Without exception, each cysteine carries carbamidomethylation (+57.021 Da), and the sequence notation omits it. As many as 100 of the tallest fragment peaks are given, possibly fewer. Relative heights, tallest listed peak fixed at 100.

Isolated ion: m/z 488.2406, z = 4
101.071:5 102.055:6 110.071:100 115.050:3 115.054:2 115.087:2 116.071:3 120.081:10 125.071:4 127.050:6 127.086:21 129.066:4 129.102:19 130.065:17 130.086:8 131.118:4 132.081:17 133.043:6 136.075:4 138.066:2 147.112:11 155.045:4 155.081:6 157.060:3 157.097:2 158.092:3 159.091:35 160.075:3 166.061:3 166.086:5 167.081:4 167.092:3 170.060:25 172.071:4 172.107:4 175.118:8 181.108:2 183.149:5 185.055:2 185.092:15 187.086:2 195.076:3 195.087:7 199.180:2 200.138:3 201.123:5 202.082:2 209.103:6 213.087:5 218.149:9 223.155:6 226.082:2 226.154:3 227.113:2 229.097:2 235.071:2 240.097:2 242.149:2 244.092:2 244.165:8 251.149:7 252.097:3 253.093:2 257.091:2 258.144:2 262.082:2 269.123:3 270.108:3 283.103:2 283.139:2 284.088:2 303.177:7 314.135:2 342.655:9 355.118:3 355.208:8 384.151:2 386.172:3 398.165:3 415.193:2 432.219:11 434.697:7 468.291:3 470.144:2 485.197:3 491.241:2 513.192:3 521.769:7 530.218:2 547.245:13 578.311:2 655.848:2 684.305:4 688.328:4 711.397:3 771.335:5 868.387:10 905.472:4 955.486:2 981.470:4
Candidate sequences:
#1 DPGNEQGPIHGHGWLHAK [very high, 99%]
Chemical formula: C86H124N28O25
Calculated monoisotopic mass: 1948.9292 Da
Mass error: +2.1 ppm
Matched intensity: 43%
Bond coverage: 12 of 17
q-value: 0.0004
Order not shown by the fragments: D1-P2, Q6-P8, G11-H12, G13-W14
Identified fragments:
147.112 → y1
218.149 → y2
355.208 → y3
468.291 → y4
711.397 → y6
905.472 → y8
521.769 → y9^2
578.311 → y10^2
213.087 → b2
270.108 → b3
384.151 → b4
513.192 → b5
129.102 → y1-18
130.086 → y1-17
200.138 → y2-18
201.123 → y2-17
195.076 → b2-18
252.097 → b3-18
185.092 → a2
485.197 → a5
269.123 → internal PGN
283.139 → internal QGP
398.165 → internal PGNE
101.071 → immonium Q
102.055 → immonium E
110.071 → immonium H
159.091 → immonium W

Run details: Source species: Rattus norvegicus. Recorded for this sample: method: nanoLC-MS/MS, data-dependent acquisition, label-free. The digestion used trypsin.